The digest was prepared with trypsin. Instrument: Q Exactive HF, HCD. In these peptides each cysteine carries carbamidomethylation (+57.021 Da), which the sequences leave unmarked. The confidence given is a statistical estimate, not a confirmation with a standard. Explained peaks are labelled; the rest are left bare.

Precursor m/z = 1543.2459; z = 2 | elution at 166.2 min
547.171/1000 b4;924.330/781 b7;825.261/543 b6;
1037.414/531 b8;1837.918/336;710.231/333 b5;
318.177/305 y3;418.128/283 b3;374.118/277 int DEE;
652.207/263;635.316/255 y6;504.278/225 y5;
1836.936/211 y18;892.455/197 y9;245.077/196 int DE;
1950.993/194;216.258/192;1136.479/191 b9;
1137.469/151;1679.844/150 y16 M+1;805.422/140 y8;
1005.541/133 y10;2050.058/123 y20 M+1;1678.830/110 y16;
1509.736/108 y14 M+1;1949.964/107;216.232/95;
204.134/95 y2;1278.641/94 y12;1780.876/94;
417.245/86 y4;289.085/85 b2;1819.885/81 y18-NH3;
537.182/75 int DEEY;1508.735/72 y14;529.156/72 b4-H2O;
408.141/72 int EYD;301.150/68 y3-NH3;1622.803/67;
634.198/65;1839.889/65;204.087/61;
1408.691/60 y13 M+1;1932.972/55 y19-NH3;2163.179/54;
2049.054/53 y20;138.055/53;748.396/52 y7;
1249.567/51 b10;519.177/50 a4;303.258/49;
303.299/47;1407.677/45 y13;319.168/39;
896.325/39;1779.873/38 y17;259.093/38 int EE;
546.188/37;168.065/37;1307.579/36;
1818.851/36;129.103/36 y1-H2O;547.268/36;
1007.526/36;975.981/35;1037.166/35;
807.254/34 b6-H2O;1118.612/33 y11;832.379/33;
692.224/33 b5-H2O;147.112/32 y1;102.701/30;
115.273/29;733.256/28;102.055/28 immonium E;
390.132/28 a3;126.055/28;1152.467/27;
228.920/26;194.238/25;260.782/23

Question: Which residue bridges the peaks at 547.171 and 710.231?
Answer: Spacing 163.060 -> tyrosine (Y), residue mass 163.063.

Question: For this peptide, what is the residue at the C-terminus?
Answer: Lysine (K).

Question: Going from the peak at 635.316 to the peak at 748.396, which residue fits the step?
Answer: Between the peaks lies a gap of 113.080, matching leucine or isoleucine (L/I), for which the residue mass is 113.084.

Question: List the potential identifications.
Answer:
1) (+42.01)-MDEEYDVIVLGTGLTECILSGIMSVNGK: almost certain, 99%

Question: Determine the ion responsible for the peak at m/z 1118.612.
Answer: mz=1118.612; ion=y11; description=the last 11 residues (ILSGIMSVNGK), charge 1+